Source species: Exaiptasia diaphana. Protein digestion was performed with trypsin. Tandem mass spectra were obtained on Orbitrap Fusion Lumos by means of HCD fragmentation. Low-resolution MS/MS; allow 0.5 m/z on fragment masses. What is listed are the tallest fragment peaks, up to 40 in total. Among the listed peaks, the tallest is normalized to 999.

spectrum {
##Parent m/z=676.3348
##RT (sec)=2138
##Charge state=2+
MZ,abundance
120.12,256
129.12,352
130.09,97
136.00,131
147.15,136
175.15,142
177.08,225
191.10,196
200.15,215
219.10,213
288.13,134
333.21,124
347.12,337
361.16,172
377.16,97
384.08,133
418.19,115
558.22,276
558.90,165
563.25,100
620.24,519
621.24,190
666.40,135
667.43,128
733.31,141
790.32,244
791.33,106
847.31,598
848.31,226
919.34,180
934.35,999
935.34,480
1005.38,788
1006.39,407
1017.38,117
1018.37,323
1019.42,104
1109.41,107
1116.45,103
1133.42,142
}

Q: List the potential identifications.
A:
* FAQASGGIGSDSVR | almost certain

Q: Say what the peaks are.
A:
  175.15 y1
  191.10 a2
  219.10 b2
  347.12 b3
  361.16 y3
  418.19 b4
  558.22 y12-H2O²⁺
  563.25 y5
  620.24 y6
  621.24 y6+i
  733.31 y7
  790.32 y8
  791.33 y8+i
  847.31 y9
  848.31 y9+i
  934.35 y10
  935.34 y10+i
  1005.38 y11
  1006.39 y11+i
  1116.45 y12-NH3
  1133.42 y12

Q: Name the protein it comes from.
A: ENTH domain-containing protein (A0A913X6F6), residues 151 to 164.

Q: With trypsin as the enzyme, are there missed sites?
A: Missed cleavages: none.